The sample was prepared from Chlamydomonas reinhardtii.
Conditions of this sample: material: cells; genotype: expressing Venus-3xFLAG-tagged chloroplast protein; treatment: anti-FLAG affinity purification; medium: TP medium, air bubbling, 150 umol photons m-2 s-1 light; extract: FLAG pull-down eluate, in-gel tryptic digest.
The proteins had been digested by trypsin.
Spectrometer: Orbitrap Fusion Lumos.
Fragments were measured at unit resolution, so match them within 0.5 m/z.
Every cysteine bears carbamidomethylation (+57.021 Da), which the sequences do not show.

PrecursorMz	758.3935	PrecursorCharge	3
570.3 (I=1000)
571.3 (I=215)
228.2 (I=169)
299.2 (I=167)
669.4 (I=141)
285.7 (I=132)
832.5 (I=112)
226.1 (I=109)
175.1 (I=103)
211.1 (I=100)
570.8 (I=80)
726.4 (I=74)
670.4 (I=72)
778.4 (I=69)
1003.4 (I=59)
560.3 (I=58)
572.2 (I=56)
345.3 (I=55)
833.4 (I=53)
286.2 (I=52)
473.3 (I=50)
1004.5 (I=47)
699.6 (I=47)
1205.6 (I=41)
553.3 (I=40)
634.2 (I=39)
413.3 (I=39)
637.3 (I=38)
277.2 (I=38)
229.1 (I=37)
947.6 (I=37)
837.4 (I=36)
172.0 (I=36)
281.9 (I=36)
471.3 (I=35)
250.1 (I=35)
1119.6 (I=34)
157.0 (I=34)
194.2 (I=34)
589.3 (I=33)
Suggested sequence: VQAIKWTGSPSDGNYVPQLGR [0.99]
Elemental formula: C101H157N29O31
Calculated monoisotopic mass: 2272.1600 Da
Share of listed intensity explained: 66%
Protein: Flagellar associated protein (CHLRE_02g077800v5, A0A2K3E0C1)
Position in protein: 696-716
Measured neutral mass: 2272.159 Da
Interpreted peaks: y5 570.3, b2 228.2, b3 299.2, y6 669.4, y5(2+) 285.7, y7 832.5, y1 175.1, b2-NH3 211.1, b6 726.4, y6 13C 670.4, y10(2+) 560.3, y3 345.3, y7 13C 833.4, y4 473.3, y11 1205.6, y5-NH3 553.3, y1-H2O 157.0